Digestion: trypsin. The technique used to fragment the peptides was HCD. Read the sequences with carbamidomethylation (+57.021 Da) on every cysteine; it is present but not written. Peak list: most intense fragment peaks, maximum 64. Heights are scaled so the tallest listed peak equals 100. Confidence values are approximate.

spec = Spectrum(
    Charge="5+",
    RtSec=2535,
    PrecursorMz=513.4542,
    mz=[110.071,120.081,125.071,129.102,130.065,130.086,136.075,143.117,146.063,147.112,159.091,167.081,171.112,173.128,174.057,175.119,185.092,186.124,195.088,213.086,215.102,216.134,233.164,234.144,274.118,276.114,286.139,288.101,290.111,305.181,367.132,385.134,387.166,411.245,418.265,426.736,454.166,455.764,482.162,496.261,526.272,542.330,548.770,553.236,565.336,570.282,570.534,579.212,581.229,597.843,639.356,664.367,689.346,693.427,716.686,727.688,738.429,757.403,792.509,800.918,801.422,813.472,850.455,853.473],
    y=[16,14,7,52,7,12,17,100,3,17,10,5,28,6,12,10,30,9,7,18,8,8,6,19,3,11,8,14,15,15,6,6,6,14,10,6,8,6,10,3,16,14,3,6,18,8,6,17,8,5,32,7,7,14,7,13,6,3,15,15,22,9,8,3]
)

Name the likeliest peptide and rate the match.
* AVDPDGDGHVSWDEYKVKFLASK - near certain, 99%

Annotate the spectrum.
imm H (110.071); imm F (120.081); y1-H2O (129.102); y1-NH3 (130.086); imm Y (136.075); a2 (143.117); y1 (147.112); imm W (159.091); b2 (171.112); int DP-CO (185.092); int GH (195.088); int DP (213.086); int VD (215.102); y2-H2O (216.134); y2 (234.144); int SW (274.118); b3 (286.139); y3 (305.181); int GDGH (367.132); int DPDG (385.134); y4 (418.265); y9++ (542.330); y5 (565.336); int PDGDGH (579.212); y10-H2O++ (597.843); y11++ (664.367); y18+++ (689.346); y6 (693.427); y19+++ (727.688); y12++ (757.403); y13++ (800.918); y13++ M+1 (801.422); y14++ (850.455)

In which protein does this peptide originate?
45 kDa calcium-binding protein (SDF4, Q9BRK5), residues 148 to 170.